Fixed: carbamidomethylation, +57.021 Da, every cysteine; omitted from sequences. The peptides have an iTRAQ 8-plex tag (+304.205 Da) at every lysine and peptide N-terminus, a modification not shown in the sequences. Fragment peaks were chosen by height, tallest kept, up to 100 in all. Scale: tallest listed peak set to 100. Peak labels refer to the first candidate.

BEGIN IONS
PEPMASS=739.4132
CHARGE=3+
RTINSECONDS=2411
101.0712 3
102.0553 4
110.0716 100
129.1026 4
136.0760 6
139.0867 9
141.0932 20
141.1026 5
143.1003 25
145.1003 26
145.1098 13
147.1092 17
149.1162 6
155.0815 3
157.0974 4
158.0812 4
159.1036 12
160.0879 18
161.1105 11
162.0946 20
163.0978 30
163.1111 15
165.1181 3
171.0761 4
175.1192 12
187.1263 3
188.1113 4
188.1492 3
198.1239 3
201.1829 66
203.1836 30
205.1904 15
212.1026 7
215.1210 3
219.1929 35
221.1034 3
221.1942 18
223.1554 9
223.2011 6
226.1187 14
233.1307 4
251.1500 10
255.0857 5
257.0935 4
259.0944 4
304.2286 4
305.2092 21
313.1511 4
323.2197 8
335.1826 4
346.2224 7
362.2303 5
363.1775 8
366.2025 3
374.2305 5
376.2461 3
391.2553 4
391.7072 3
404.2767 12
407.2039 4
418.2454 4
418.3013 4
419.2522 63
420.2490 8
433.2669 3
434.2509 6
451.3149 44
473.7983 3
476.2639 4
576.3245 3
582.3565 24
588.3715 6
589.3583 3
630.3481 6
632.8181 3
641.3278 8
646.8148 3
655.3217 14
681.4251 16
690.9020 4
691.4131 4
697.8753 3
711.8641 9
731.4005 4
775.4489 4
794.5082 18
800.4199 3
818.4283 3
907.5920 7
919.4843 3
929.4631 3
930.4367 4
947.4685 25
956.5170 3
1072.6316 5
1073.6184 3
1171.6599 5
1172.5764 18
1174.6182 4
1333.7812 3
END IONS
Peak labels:
451.3149  y1
582.3565  y2
681.4251  y3
794.5082  y4
907.5920  y5
419.2522  b1
630.3481  b3
731.4005  b4
818.4283  b5
947.4685  b6
1172.5764  b8
655.3217  b9²⁺
711.8641  b10²⁺
690.9020  y9-H2O²⁺
800.4199  b5-H2O
929.4631  b6-H2O
930.4367  b6-NH3
646.8148  b9-NH3²⁺
391.2553  a1
313.1511  int PNT
363.1775  int PQH
101.0712  immonium Q
102.0553  immonium E
110.0716  immonium H
305.2092  cleaved tag
Hits:
1. NPNTSEPQHLLVMK | 99%
Theoretical neutral mass: 2215.2244 Da
Precursor mass error: -3.0 ppm
Source protein: Sodium/potassium-transporting ATPase subunit alpha-1 (ATP1A1, P05023)
Position in protein: 495-508
Species: Homo sapiens
Stretches of unproven order: P2-N3, P7-Q8

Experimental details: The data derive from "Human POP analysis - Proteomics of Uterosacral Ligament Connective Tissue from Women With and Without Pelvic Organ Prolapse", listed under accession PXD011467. organism=Homo sapiens. Recorded for this sample: material: uterosacral ligament connective tissue. Protein digestion was performed with trypsin. The mass spectrometer was Q Exactive.